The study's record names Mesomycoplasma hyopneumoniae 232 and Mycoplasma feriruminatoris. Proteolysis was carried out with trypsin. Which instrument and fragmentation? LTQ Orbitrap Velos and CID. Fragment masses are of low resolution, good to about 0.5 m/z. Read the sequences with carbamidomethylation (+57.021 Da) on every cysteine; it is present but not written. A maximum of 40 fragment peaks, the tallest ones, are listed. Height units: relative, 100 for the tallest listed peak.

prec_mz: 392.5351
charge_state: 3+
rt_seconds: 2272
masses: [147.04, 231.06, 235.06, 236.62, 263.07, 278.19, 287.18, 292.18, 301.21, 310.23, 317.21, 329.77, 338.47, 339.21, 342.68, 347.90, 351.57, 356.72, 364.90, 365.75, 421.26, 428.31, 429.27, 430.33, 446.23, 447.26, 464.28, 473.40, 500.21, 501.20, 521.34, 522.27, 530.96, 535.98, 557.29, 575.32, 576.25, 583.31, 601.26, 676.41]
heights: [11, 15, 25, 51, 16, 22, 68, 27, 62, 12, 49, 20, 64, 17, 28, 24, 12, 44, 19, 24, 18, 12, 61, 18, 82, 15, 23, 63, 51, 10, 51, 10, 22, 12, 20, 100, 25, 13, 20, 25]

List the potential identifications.
DDRITEEGLK [near certain, 99%]

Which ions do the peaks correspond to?
ion	m/z
y1	147.04
b2	231.06
b5-H2O^2+	292.18
b5^2+	301.21
y3	317.21
y6-H2O^2+	329.77
y6^2+	338.47
b6-H2O^2+	356.72
b6^2+	365.75
b7-H2O^2+	421.26
y4-NH3	429.27
y4	446.23
y4 13C	447.26
y8^2+	473.40
b4	500.21
b4 13C	501.20
y9^2+	530.96
y5-H2O	557.29
y5	575.32
y5 13C	576.25
b5-H2O	583.31
b5	601.26
y6	676.41

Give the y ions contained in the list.
y1, y3, y4, y5, y6, y8 and y9.

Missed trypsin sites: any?
Yes, 1: after R3.

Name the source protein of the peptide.
DNA-directed RNA polymerase subunit beta (rpoB, Q5ZZS1, Mesomycoplasma hyopneumoniae), residues 255 to 264.

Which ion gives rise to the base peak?
The ion y5 gives the peak at m/z 575.32; it corresponds to the last 5 residues (EEGLK), charge 1+.